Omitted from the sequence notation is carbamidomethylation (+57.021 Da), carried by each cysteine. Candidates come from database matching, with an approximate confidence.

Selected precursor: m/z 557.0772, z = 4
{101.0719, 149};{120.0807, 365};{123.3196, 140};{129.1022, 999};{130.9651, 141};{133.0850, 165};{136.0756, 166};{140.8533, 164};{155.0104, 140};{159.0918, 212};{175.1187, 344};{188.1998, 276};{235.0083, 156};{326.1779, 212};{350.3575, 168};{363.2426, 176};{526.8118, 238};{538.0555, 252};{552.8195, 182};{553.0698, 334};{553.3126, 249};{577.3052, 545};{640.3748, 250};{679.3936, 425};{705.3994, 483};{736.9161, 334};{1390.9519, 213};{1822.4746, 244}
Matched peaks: 175.1187 y1, 577.3052 y5, 705.3994 y6, 679.3936 y12 2+, 736.9161 y13 2+, 526.8118 b9 2+, 640.3748 b11 2+, 326.1779 y3-NH3, 552.8195 precursor-NH3 4+, 101.0719 imm. Q, 120.0807 imm. F, 553.0698 precursor-NH3 4+ 13C
First choice: KLRQNLDALLNQLKSFPAR, fairly confident, 90%
Mods: none
Chemical formula: C99H169N31O27
Theoretical neutral mass: 2224.2804 Da
Precursor error: -0.3 ppm
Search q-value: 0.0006
Species: Homo sapiens
Measured neutral mass: 2224.280 Da

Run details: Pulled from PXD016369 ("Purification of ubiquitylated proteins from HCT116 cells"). The sample analysed here came from Homo sapiens. Sample conditions: strain: HCT116; material: cells; health: colon carcinoma; treatment: untreated; dose: 0 M; time: 0 min; extract: di-Gly peptide enrichment of TUBE-captured ubiquitylated proteins. Cleavage enzyme: trypsin. Acquired on Q Exactive.